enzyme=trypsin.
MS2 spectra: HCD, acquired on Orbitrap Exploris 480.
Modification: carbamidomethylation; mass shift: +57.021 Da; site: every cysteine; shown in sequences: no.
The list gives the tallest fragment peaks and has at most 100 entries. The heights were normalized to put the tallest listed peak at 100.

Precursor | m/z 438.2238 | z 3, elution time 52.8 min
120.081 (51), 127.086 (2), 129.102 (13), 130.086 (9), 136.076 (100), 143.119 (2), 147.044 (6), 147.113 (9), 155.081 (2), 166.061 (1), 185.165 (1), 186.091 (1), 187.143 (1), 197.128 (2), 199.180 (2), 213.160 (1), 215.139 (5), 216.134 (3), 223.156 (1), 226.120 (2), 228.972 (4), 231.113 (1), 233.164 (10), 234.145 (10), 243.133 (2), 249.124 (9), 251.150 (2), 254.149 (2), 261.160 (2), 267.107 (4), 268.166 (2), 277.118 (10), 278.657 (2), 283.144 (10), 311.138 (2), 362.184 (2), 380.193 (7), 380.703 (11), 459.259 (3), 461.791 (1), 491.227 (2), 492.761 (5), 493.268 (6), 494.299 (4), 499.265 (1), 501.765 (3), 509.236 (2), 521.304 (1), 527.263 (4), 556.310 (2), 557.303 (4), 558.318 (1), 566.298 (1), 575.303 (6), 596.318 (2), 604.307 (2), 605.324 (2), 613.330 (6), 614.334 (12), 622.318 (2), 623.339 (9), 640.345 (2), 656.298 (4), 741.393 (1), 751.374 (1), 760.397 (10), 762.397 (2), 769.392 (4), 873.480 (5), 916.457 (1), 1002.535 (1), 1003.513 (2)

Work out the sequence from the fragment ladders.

A neutral mass of 1311.650 Da follows from the precursor at m/z 438.2238 with charge 3+.

y ladder from the C-terminus, baseline water + proton = 19.018:
y1 147.113: +128.095 = K
y2 234.145: +87.032 = S
y4 494.299: +260.154 = a gap (could be F + L/I, in either order)
y5 623.339: +129.040 = E
y6 760.397: +137.058 = H
y7 873.480: +113.083 = L/I
y8 1002.535: +129.055 = E
From the final y ion to the full peptide (MH+): 310.12 = a gap (could be F + Y, in either order)

Putting the steps together: (310.12 Da)ELHE(260.154 Da)SK. This is not a full sequence. L = Leu or Ile.

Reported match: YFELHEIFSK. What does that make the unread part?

The gap of 310.12 is YF, calculated 310.132.
The gap of 260.154 is IF, calculated 260.152.
The whole peptide comes to 1311.650 Da, against 1311.650 measured.

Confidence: 0.99
Peak annotations: y1 at 147.11; y2 at 234.15; y4 at 494.30; y5 at 623.34; y6 at 760.40; y6++ at 380.70; y7 at 873.48; y8 at 1002.54; y8++ at 501.77; y9++ at 575.30; b2 at 311.14; y1-H2O at 129.10; y1-NH3 at 130.09; y2-H2O at 216.13; y5-H2O at 605.32; y8-H2O++ at 492.76; y9-H2O++ at 566.30; a2 at 283.14; EL-CO internal at 215.14; LH-CO internal at 223.16; IF-CO internal at 233.16; EL internal at 243.13; FE-CO internal at 249.12; LH internal at 251.15; IF internal at 261.16; HE internal at 267.11; FE internal at 277.12; ELH-H2O internal at 362.18; ELH internal at 380.19; ELHE internal at 509.24; FELH internal at 527.26; imm(F) at 120.08; imm(Y) at 136.08; y8-H2O++ 13C at 493.27